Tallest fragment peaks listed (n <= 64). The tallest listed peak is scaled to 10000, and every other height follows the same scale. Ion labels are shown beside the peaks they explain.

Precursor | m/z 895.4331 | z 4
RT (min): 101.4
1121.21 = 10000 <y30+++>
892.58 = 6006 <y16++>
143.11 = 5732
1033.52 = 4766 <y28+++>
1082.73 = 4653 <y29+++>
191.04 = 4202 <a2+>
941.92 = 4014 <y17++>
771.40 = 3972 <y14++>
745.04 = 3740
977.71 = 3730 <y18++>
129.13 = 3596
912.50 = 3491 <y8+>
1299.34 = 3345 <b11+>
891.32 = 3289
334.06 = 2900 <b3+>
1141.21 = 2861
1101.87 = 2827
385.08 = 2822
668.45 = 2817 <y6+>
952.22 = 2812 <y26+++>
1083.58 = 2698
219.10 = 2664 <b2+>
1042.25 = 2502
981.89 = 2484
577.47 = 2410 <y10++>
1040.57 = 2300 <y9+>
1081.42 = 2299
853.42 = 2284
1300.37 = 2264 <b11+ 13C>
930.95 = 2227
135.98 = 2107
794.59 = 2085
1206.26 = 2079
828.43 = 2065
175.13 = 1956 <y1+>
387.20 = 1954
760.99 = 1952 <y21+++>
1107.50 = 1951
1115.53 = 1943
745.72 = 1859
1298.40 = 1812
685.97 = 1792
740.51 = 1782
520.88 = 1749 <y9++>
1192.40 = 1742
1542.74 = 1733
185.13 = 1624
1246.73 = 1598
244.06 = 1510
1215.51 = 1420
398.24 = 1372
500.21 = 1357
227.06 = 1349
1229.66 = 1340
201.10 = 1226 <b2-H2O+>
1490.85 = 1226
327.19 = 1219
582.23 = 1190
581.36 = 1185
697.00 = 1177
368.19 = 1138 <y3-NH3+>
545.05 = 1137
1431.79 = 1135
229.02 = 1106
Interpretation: SMDFDEAMRSEPTQAVELSADDIKEDGIIPLR, probability 0.99
PTMs: none | Elemental formula: C151H244N40O56S2 | Mass error: +3.3 ppm | Explained intensity: 47% | Backbone bonds with an ion: 14 of 31 | Protein: MGC81675 protein (txnl1.S, Q6DDW1) | Protein positions: 203-234 | Observed mass: 3577.703 Da | Order taken from the database: S1-M2, D5-E6, A7-E11, P12-Q14, E17-L18, S19-D22, E25-D26, G27-L31

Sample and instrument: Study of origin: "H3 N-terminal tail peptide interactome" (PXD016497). Biological source: Xenopus laevis. Conditions of this sample: material: egg extract; extract: biotinylated H3.3 N-terminal tail peptide pull-down, streptavidin beads. The protease here was trypsin. These are HCD spectra acquired on Orbitrap Fusion. MS2 resolution: low (0.5 m/z tolerance).